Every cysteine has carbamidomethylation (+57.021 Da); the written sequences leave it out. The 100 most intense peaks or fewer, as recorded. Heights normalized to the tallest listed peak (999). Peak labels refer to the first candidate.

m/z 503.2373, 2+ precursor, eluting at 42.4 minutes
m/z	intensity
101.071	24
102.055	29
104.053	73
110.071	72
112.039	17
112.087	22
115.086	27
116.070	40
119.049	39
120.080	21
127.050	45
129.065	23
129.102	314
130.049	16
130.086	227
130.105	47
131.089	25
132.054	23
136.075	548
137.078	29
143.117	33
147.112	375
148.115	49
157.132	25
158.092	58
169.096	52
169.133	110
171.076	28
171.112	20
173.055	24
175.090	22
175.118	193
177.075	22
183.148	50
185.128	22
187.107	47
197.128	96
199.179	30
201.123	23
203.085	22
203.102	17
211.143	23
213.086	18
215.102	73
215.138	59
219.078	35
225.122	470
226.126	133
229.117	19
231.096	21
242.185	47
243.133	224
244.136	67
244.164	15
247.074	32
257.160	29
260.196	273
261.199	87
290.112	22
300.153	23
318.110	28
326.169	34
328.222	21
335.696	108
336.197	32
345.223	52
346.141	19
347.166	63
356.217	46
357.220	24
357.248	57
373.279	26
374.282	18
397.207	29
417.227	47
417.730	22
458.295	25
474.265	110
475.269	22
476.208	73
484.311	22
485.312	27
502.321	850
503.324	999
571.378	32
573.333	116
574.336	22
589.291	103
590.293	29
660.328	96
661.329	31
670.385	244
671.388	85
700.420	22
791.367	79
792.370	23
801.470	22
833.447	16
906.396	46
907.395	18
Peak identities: 175.118 y1 | 589.291 y5 | 660.328 y6 | 791.367 y7 | 215.102 b2 | 104.053 Imm-M | 476.208 y4 | 347.166 y3 | 158.092 y1-NH3 | 187.107 a2 | 906.396 y8 | 661.329 y6 isotope | 102.055 Imm-E | 590.293 y5 isotope | 792.370 y7 isotope | 112.087 Imm-R-NH3 | 346.141 b3 | 907.395 y8 isotope
Rank 1: VDMALEGDR
Chance of being right: 99%
Mods: none | Chemical formula: C40H68N12O16S | Monoisotopic mass: 1004.4597 Da | Share of listed intensity explained: 13% | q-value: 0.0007 | Measured neutral mass: 1004.460 Da | Residues whose order the peaks leave open: G7-D8

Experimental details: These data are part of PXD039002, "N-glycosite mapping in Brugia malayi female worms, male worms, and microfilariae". Sample origin: Brugia malayi. Sample details: material: microfilariae; time: microfilariae; treatment: PNGase F deglycosylation in 18O water; extract: total tryptic peptides (no enrichment). Digestion: trypsin. The spectra come from Q Exactive, and fragmentation was by HCD.